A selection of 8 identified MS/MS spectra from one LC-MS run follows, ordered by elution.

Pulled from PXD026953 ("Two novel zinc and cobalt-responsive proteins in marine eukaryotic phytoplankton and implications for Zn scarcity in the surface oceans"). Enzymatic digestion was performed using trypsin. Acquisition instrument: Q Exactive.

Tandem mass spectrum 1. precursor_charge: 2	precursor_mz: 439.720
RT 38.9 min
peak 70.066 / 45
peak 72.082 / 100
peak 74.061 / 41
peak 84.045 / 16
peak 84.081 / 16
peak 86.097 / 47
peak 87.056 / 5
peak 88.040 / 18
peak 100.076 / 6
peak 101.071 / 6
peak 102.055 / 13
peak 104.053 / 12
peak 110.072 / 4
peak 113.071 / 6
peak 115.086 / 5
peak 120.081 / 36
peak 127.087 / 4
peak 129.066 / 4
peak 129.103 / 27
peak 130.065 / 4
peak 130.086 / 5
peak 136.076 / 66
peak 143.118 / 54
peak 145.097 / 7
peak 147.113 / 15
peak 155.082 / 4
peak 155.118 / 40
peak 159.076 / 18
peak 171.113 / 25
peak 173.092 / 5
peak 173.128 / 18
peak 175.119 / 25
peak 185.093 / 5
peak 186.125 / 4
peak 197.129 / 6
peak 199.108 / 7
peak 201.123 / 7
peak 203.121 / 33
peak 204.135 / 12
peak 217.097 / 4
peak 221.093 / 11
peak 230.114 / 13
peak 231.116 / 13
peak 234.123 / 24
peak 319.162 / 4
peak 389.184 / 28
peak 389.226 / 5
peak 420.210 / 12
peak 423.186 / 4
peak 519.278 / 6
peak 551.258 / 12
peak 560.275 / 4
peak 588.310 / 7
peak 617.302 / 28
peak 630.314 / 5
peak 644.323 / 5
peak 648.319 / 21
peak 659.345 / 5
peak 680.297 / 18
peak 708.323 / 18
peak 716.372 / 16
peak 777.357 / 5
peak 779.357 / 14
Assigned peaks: imm. V at 72.082, imm. T at 74.061, imm. E-H2O at 84.045, imm. K-NH3 at 84.081, imm. D at 88.040, imm. E at 102.055, imm. M at 104.053, y1-H2O+ at 129.103, y1-NH3+ at 130.086, y1+ at 147.113, y2-H2O+ at 186.125, a2+ at 203.121, y2+ at 204.135, b2+ at 231.116, y3+ at 319.162, y4+ at 420.210, y5+ at 519.278, b5+ at 560.275, y6-H2O+ at 630.314, y6+ at 648.319, y7+ at 779.357
Match: VMEVTDGK (0.99)
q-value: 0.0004; Measured neutral mass: 877.425 Da; Residues whose order the peaks leave open: none

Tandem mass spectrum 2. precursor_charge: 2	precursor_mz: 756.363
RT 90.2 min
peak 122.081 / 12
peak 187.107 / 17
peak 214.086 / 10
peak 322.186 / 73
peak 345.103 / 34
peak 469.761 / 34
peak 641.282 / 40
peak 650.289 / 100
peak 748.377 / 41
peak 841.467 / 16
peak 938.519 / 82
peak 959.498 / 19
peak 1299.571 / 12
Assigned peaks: y2+ at 322.186, b3+ at 345.103, y8++ at 469.761, y7+ at 841.467, y8+ at 938.519
Match: DNDASAPPHLTAFR (0.90)
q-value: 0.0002; Measured neutral mass: 1510.711 Da; Residues whose order the peaks leave open: D1-D3, A4-A6, P8-A12, F13-R14

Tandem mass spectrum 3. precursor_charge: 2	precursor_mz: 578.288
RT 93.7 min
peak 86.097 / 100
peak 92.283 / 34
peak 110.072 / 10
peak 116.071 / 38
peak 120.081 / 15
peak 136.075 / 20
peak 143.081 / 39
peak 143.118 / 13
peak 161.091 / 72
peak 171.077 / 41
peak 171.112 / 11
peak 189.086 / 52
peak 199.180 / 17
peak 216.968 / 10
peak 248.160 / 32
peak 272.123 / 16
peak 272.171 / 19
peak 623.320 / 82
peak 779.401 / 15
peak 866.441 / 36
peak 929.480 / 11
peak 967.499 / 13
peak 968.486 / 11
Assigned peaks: imm. F at 120.081, a2+ at 161.091, b2-H2O+ at 171.077, b2+ at 189.086, y2+ at 248.160, b3-H2O+ at 272.123, y5+ at 623.320, y8+ at 866.441
Match: STTSGVPFMTK (0.99)
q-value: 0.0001; Measured neutral mass: 1154.561 Da; Residues whose order the peaks leave open: S1-T2, S4-V6, P7-M9, T10-K11

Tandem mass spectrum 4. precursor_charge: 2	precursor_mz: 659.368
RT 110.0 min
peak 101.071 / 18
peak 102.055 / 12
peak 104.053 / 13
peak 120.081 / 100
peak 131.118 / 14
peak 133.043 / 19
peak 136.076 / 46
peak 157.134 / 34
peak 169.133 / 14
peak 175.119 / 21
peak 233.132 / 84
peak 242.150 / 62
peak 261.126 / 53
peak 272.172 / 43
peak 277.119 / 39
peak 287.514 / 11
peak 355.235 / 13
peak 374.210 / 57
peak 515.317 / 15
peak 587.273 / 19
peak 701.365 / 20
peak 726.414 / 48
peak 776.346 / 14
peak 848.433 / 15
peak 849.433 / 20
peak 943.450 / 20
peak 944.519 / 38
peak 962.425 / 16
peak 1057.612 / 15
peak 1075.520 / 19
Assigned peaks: imm. M at 104.053, imm. F at 120.081, a2+ at 233.132, b2+ at 261.126, b3+ at 374.210, y5+ at 515.317, y7+ at 726.414, y9+ at 944.519, y10+ at 1057.612
Match: M(ox)IIFAPNPTVAK (0.90)
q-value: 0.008; Measured neutral mass: 1316.721 Da; Residues whose order the peaks leave open: M1-I2, F4-A5, P6-N7, P8-K12

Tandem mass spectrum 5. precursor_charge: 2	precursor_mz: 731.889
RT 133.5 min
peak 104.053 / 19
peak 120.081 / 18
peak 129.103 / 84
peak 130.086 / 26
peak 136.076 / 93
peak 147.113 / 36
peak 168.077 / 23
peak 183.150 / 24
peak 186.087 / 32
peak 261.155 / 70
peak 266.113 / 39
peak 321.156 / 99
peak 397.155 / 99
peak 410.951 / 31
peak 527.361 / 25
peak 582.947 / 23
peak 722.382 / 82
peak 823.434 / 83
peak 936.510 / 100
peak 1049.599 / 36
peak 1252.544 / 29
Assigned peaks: imm. M at 104.053, y1-H2O+ at 129.103, y1-NH3+ at 130.086, imm. Y at 136.076, y1+ at 147.113, b2-H2O+ at 168.077, b2+ at 186.087, y2+ at 261.155, b3-NH3+ at 266.113, b4-NH3+ at 397.155, y7+ at 722.382, y8+ at 823.434, y9+ at 936.510, y10+ at 1049.599
Match: QGPMLLTGYGALNK (0.99)
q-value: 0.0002; Measured neutral mass: 1461.763 Da; Residues whose order the peaks leave open: Q1-G2, P3-M4, G8-L12

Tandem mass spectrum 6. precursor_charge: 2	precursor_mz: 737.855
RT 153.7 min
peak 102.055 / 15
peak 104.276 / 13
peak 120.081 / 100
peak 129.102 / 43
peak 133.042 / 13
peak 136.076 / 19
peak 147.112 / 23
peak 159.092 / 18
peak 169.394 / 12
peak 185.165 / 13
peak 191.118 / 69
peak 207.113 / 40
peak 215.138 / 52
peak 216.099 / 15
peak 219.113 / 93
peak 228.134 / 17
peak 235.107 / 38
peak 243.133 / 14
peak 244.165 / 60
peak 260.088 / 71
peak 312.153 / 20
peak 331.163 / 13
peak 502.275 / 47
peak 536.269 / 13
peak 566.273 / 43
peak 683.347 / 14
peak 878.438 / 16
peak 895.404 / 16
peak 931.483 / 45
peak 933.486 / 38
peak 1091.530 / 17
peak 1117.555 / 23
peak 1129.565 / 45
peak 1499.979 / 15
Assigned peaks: imm. E at 102.055, imm. F at 120.081, y1-H2O+ at 129.102, imm. Y at 136.076, y1+ at 147.112, a2+ at 191.118, b2+ at 219.113, y2+ at 244.165, y4+ at 536.269
Match: AFLTNNMFYEPK (0.90)
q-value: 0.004; Measured neutral mass: 1473.695 Da; Residues whose order the peaks leave open: A1-F2, L3-F8, Y9-E10

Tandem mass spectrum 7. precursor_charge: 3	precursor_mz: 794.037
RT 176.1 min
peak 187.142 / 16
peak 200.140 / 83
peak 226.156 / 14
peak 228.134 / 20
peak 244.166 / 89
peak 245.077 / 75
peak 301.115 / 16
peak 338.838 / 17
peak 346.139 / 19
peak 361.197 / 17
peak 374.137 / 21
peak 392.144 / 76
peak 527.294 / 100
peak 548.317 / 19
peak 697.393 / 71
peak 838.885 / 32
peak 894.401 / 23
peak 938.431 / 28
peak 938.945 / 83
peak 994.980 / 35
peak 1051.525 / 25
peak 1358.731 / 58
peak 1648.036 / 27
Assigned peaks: y2-H2O+ at 226.156, y2+ at 244.166, b2+ at 245.077, b3-H2O+ at 374.137, b3+ at 392.144, y14++ at 838.885, y15-NH3++ at 894.401, y16++ at 938.431, y17++ at 994.980
Match: EDFLAQNAFTEHDFTC(cam)PLPK (0.90)
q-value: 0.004; Measured neutral mass: 2379.089 Da; Residues whose order the peaks leave open: E1-D2, A5-Q6, N7-L18, P19-K20

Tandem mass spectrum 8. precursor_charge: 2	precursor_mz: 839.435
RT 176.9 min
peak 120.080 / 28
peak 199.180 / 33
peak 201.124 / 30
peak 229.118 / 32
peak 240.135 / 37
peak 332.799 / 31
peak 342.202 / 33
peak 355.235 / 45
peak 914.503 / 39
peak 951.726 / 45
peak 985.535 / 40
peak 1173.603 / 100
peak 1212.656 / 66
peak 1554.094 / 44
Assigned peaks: a2+ at 199.180, int(LD-CO) at 201.124, int(LD) at 229.118, b3+ at 342.202, int(GALL) at 355.235, y9+ at 914.503, y10+ at 985.535, y12+ at 1173.603
Match: LLDYGMAGDNVGALLR (0.90)
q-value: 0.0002; Measured neutral mass: 1676.855 Da; Residues whose order the peaks leave open: L1-D3, G5-M6, G8-R16